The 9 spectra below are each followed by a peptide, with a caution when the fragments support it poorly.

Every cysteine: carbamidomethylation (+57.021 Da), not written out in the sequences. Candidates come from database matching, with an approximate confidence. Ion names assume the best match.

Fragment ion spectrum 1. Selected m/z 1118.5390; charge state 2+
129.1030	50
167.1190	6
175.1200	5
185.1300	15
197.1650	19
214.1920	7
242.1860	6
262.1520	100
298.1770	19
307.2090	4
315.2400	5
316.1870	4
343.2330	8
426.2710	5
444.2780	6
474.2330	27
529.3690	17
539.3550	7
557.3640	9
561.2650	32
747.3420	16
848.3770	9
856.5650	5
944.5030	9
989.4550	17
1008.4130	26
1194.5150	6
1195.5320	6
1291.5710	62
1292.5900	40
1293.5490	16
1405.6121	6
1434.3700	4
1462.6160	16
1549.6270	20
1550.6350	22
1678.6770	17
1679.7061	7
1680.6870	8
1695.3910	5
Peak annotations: 175.1200 (y1), 214.1920 (a2), 242.1860 (b2), 262.1520 (y2), 298.1770 (ITT-H2O internal), 315.2400 (a3), 316.1870 (ITT internal), 343.2330 (b3), 426.2710 (b4-H2O), 444.2780 (b4), 474.2330 (y4), 529.3690 (a5), 539.3550 (b5-H2O), 557.3640 (b5), 561.2650 (y5), 747.3420 (y6), 848.3770 (y7), 944.5030 (b9), 1008.4130 (y8), 1194.5150 (y10), 1291.5710 (y11), 1405.6121 (y12), 1462.6160 (y13)
Proposed peptides:
* KITTIESGNPSVCTWSPDSR as its M+1 isotope: 0.99
Modified residues: only the fixed ones
Explained intensity: 61%
Cleavages seen: 15 of 19

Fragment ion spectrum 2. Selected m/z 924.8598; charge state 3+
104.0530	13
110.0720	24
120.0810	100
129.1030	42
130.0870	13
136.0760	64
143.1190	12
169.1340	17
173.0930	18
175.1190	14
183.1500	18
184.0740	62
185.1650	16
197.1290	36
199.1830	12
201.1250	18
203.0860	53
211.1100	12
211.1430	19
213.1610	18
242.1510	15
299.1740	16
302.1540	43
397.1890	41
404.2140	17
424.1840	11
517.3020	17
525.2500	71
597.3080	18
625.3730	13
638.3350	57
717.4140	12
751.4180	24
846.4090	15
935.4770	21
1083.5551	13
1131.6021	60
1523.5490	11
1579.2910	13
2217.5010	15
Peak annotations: 104.0530 (immonium M), 120.0810 (immonium F), 129.1030 (y1-H2O), 130.0870 (y1-NH3), 203.0860 (b2), 302.1540 (b3), 397.1890 (PPMA internal), 404.2140 (y3), 517.3020 (y4), 525.2500 (PPMAQ internal), 638.3350 (PPMAQI internal), 717.4140 (y6), 935.4770 (y8), 1083.5551 (b10-H2O), 1131.6021 (y10)
Proposed peptides:
* AMVLTFLPPMAQIILPVSMTVLQEK as its M+2 isotope: 0.85
Modified residues: none
Explained intensity: 53%
Cleavages seen: 7 of 24

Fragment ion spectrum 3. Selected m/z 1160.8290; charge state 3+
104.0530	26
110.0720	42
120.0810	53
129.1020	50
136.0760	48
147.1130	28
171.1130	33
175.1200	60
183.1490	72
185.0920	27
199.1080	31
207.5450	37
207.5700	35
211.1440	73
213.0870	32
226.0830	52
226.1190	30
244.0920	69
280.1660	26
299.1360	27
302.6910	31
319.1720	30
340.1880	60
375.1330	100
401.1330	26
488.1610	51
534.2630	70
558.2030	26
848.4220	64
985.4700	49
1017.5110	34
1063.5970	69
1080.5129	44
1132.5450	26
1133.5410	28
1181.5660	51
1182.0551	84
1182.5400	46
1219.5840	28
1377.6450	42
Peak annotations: 104.0530 (immonium M), 110.0720 (immonium H), 120.0810 (immonium F), 175.1200 (y1), 244.0920 (b3-H2O), 319.1720 (y3), 340.1880 (PLE internal), 375.1330 (b4-H2O), 534.2630 (y5), 558.2030 (PTDED internal), 848.4220 (y8), 985.4700 (y9), 1132.5450 (y10), 1133.5410 (y10 isotope), 1181.5660 (y23++), 1219.5840 (y11), 1377.6450 (y13)
Proposed peptides:
* SSSMMSS[+79.9663]PLEPTDEDGLGSLGTSFHSQVSQGSR as its M+2 isotope: 0.50
* S[+79.9663]SSMMSSPLEPTDEDGLGSLGTSFHSQVSQGSR as its M+2 isotope: 0.10
* SSS[+79.9663]MMSSPLEPTDEDGLGSLGTSFHSQVSQGSR as its M+2 isotope: 0.10
* SSSMMS[+79.9663]SPLEPTDEDGLGSLGTSFHSQVSQGSR as its M+2 isotope: 0.10
Localization is not certain.

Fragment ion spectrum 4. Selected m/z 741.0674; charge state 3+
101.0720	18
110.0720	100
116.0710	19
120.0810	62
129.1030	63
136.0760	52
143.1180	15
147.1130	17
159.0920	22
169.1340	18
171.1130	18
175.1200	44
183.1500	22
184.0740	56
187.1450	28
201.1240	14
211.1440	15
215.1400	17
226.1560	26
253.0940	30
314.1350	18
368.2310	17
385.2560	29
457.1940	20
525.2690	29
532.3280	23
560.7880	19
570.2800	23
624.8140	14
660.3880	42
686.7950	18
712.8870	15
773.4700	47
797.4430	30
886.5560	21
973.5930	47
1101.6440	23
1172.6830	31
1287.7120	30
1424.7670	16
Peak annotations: none
Proposed peptides: unknown

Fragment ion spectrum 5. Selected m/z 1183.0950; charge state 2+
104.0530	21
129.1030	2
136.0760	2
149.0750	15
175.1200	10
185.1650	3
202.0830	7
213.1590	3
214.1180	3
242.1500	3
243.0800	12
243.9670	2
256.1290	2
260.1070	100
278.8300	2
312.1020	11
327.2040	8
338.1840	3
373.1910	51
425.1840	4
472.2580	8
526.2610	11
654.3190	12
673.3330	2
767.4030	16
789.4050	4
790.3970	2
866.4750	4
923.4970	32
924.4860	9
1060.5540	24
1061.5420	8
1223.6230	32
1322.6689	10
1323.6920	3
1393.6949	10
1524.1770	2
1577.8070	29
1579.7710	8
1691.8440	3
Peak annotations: 104.0530 (immonium M), 136.0760 (immonium Y), 175.1200 (y1), 185.1650 (IV-CO internal), 202.0830 (NS internal), 213.1590 (IV internal), 214.1180 (VN internal), 242.1500 (QI internal), 243.0800 (b2-NH3), 256.1290 (PSA internal), 260.1070 (b2), 327.2040 (IVN internal), 338.1840 (y2), 373.1910 (b3), 472.2580 (b4), 526.2610 (y4), 654.3190 (y5), 673.3330 (b6), 767.4030 (y6), 789.4050 (y14++), 790.3970 (b15-H2O++), 866.4750 (y7), 923.4970 (y8), 1060.5540 (y9), 1223.6230 (y10), 1322.6689 (y11), 1577.8070 (y14), 1579.7710 (b15-H2O), 1691.8440 (y15)
Proposed peptides:
* MQIVNSNPSAVYHGVIQSTYR as its M+1 isotope: 0.99
Modified residues: none
Explained intensity: 86%
Cleavages seen: 15 of 20

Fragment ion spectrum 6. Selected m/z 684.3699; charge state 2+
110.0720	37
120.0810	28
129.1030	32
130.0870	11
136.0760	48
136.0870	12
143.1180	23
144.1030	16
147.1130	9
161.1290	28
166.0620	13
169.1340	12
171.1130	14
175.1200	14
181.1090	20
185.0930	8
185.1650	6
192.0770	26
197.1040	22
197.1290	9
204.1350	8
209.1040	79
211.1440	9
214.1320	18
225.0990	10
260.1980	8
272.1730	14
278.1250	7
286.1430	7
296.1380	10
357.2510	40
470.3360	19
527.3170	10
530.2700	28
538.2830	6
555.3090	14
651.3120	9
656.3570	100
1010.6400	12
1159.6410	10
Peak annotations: none
Proposed peptides: no confident match

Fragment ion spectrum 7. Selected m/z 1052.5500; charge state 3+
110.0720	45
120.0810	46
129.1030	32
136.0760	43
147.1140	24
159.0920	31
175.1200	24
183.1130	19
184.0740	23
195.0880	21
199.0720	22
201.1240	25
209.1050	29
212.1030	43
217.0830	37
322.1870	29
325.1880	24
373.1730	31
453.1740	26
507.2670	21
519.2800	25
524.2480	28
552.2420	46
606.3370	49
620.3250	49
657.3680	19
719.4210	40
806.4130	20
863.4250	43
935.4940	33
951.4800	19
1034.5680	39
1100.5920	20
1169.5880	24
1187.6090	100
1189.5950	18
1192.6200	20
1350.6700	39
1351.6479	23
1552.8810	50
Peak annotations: 110.0720 (immonium H), 129.1030 (y1-H2O), 136.0760 (immonium Y), 147.1140 (y1), 159.0920 (immonium W), 183.1130 (LS-H2O internal), 199.0720 (SE-H2O internal), 201.1240 (LS internal), 209.1050 (b2), 212.1030 (PN internal), 217.0830 (SE internal), 322.1870 (b3), 325.1880 (PNL internal), 373.1730 (TGVD internal), 507.2670 (b5), 519.2800 (y5), 606.3370 (b6), 620.3250 (y6), 719.4210 (b7), 806.4130 (y7), 863.4250 (y8), 935.4940 (b9), 1034.5680 (b10), 1169.5880 (y11-H2O), 1187.6090 (y11), 1192.6200 (b12), 1350.6700 (y12)
Proposed peptides:
* AHLANVLSEVTGVDTAIIYPNLGWTSGLDK as its M+1 isotope: 0.99
Modified residues: none
Explained intensity: 72%
Cleavages seen: 15 of 29

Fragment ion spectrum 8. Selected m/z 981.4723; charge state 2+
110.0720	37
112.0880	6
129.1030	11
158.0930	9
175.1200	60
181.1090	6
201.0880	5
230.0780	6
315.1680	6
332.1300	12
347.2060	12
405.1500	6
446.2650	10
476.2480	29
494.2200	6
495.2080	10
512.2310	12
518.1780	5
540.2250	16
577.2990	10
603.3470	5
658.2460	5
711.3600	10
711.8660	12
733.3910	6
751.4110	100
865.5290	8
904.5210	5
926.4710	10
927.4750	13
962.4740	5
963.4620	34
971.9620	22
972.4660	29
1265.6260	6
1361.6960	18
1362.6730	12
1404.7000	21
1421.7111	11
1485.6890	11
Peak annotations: 110.0720 (immonium H), 112.0880 (immonium R-NH3), 158.0930 (y1-NH3), 175.1200 (y1), 201.0880 (b2), 332.1300 (b3), 347.2060 (y3), 476.2480 (y4), 512.2310 (a5), 540.2250 (b5), 711.3600 (y12++), 711.8660 (y12++ isotope), 926.4710 (y8-NH3), 927.4750 (y8-NH3 isotope), 971.9620 (prec-H2O++), 972.4660 (prec-NH3++), 1404.7000 (y12-NH3), 1421.7111 (y12), 1485.6890 (b13)
Proposed peptides:
* EAMAHPYFAPVRDEATR as its M+1 isotope: 0.90
Modified residues: none
Explained intensity: 55%
Cleavages seen: 6 of 16

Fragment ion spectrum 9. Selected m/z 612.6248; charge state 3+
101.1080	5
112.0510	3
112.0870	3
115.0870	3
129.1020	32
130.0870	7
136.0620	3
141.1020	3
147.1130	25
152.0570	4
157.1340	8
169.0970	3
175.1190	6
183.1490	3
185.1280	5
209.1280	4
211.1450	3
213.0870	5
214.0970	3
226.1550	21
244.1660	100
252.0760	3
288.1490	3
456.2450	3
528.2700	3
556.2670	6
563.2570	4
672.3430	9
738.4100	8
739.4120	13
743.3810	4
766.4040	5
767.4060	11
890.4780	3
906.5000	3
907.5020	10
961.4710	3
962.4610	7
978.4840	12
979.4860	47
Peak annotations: 101.1080 (immonium K), 112.0870 (immonium R-NH3), 175.1190 (y1), 288.1490 (y6++), 672.3430 (y7), 743.3810 (y8)
Proposed peptides:
* RNSDGVAPS[+79.9663]KAPAQGSGR as its M+1 isotope: 0.45
* RNS[+79.9663]DGVAPSKAPAQGSGR as its M+1 isotope: 0.10
Localization is not certain.

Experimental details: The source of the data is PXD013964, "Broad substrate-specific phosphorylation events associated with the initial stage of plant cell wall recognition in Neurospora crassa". The material is from Neurospora crassa. Peptides were produced with trypsin as the protease. The mass spectrometer used for acquisition was Q Exactive.